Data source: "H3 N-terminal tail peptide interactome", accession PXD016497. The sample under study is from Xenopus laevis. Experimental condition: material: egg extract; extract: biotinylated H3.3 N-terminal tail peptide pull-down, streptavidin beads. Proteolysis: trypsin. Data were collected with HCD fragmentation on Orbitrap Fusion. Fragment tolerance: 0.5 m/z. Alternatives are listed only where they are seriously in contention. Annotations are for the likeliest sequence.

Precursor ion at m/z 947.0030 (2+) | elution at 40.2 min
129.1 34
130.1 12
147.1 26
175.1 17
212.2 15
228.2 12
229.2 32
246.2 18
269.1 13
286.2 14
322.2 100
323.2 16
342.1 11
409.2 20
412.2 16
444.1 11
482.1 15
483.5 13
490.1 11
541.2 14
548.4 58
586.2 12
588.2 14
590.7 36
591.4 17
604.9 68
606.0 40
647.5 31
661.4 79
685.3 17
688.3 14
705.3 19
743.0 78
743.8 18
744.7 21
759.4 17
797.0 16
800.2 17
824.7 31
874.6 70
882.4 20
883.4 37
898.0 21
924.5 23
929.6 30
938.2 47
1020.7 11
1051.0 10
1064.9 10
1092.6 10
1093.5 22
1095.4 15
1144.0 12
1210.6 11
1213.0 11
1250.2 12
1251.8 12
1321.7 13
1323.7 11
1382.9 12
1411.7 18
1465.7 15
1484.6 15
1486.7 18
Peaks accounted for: [(147.1, "y1"), (246.2, "y2"), (409.2, "y3"), (685.3, "y5"), (882.4, "y15++"), (286.2, "b2"), (688.3, "b6"), (924.5, "b8"), (1095.4, "b10"), (548.4, "b10++"), (604.9, "b11++"), (1321.7, "b12"), (661.4, "b12++"), (1484.6, "b13"), (743.0, "b13++"), (824.7, "b14++"), (129.1, "y1-H2O"), (228.2, "y2-H2O"), (269.1, "b2-NH3"), (759.4, "a7"), (938.2, "parent-H2O++")]
Interpretation: ERPAYAVHGNILYYVK
Probability correct: 99%
Mods: none | Precursor error: -1.6 ppm | Explained intensity: 42% | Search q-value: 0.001